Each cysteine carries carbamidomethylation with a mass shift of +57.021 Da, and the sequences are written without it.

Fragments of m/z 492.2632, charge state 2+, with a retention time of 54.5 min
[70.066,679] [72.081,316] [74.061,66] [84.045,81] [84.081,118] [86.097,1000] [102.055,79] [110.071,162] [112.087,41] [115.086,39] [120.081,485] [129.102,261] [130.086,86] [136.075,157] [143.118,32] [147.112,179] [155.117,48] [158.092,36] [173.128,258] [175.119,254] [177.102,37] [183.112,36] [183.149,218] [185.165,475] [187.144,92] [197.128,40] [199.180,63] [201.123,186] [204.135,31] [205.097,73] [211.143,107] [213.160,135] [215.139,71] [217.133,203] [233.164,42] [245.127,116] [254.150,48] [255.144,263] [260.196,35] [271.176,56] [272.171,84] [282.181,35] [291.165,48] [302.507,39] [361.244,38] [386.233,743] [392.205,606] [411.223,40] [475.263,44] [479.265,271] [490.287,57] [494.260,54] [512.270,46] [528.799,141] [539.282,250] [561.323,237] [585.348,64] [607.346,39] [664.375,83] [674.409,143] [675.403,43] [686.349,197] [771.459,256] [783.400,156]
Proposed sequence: LSPFFTSGK
P(correct): 0.99
Chemical formula: C47H70N10O13 | Matched intensity: 48% | Backbone bonds with an ion: 6 of 8 | From protein: Cytochrome P450 (100121139, A0A7M6UFX5) | Residues: 140-148 | Species: Nasonia vitripennis | Neutral mass: 982.512 Da | Residues whose order the peaks leave open: L1-S2, F5-T6
Ion assignments:
- 70.07: Imm-P
- 74.06: Imm-T
- 84.08: Imm-K-17
- 86.10: Imm-L/I
- 120.08: Imm-F
- 129.10: y1-18
- 130.09: y1-17
- 147.11: y1
- 173.13: a2
- 183.11: b2-18
- 201.12: b2
- 204.14: y2
- 217.13: internal PF-28
- 245.13: internal PF
- 291.17: y3
- 392.21: y7^2
- 539.28: y5
- 686.35: y6
- 783.40: y7
Probable second peptide in the scan: LVPLAETIK (2+, m/z 492.31): b2 213.16, y2 260.20, y3 361.24, y4 490.29, y5 561.32, y6 674.41, y7 771.46

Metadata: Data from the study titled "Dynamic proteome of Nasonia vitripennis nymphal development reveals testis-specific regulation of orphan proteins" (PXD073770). Sample: Nasonia vitripennis. The enzyme used for digestion was trypsin. Instrument | Q Exactive HF.